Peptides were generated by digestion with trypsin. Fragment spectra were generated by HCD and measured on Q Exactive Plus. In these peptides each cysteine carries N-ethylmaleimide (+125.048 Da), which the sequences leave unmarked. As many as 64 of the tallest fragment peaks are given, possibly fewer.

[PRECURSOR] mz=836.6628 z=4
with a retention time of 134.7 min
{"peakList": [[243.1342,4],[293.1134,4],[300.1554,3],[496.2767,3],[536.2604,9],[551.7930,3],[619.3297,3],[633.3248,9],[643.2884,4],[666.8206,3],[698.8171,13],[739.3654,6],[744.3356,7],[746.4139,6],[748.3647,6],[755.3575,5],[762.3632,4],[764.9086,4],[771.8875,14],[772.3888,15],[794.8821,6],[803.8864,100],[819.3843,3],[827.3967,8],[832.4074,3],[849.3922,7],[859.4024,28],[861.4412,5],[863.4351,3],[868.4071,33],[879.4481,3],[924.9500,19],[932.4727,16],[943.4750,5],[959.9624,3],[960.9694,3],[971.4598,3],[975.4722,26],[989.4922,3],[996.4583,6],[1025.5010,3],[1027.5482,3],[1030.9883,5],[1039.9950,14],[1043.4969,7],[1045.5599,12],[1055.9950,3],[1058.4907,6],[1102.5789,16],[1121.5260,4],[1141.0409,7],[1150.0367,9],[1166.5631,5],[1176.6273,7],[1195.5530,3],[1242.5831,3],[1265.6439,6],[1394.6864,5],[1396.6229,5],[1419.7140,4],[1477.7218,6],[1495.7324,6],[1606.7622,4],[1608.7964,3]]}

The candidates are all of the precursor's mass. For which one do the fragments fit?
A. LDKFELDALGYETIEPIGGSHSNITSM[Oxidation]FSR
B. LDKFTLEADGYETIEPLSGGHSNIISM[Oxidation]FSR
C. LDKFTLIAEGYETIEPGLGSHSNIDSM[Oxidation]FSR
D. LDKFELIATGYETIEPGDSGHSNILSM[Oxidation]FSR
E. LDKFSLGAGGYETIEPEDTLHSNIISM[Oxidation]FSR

A

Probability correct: 0.99
Interpreted peaks:
mz,ion
243.1342,int(EL)
293.1134,int(YE)
300.1554,int(LDA)
536.2604,y15^3
551.7930,b10^2
633.3248,b5
643.2884,y5
666.8206,y13-CH4SO^2
698.8171,y13^2
739.3654,b13-H2O^2
744.3356,y6
746.4139,b6
748.3647,b13^2
755.3575,y14^2
771.8875,y15-CH4SO^2
772.3888,y15-CH4SO^2 isotope
794.8821,y15-H2O^2
803.8864,y15^2
832.4074,parent-NH3^4
859.4024,y16-H2O^2
861.4412,b7
868.4071,y16^2
924.9500,y17^2
932.4727,b8
943.4750,y18-CH4SO^2
971.4598,y8
975.4722,y18^2
1027.5482,b9-H2O
1030.9883,y19-H2O^2
1039.9950,y19^2
1045.5599,b9
1058.4907,y9
1102.5789,b10
1121.5260,y20^2
1141.0409,y21-H2O^2
1150.0367,y21^2
1195.5530,y10
1265.6439,b11
1394.6864,b12
1396.6229,y13
1477.7218,b13-H2O
1495.7324,b13
1606.7622,y15